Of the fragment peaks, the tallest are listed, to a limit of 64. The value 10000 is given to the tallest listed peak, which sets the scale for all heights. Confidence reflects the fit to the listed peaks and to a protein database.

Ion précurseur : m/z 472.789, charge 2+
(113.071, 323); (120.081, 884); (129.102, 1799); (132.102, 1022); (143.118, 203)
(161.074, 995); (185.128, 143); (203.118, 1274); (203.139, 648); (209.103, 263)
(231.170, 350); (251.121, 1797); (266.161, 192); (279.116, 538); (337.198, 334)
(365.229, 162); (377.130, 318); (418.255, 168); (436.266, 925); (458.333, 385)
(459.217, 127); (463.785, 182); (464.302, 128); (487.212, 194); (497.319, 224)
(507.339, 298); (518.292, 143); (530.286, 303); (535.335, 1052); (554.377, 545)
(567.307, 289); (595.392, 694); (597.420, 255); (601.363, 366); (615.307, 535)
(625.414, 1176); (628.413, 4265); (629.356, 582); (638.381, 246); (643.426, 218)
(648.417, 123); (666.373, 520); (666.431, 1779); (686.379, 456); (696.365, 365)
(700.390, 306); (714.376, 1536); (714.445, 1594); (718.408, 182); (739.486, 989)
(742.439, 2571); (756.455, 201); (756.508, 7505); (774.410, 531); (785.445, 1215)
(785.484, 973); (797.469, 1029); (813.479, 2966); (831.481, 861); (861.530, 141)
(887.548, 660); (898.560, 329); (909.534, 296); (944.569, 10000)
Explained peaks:
y1 +L	132.10
y2 +A	203.14
y6	628.41
y7 +K	756.51
y8 +M	887.55
b5	530.29
b6 +V	629.36
b7 +L	742.44
b8 +A	813.48
y2-H2O	185.13
y7-NH3	739.49
a2	161.07
a6	601.36
a7	714.45
a8	785.48
p-H2O^2	463.79
p	944.57
Suggested sequence: GMKGRVLAL
How sure: confident, 99%
PTMs: none
Molecular formula: C41H77N13O10S
Intensity explained: 58%
Backbone bonds with an ion: 7 of 8
Protein match: Heme A synthase COX15 (COX15, Q7KZN9)
Residues: 179-187
Protein's organism: Homo sapiens
Measured neutral mass: 943.563 Da
Order not shown by the fragments: G4-R5

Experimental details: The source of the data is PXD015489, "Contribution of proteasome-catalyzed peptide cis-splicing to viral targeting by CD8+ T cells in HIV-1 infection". Source species: Homo sapiens. Data were acquired on peptides that had not been treated with a protease. Measurements were performed with Orbitrap Fusion Lumos as the instrument.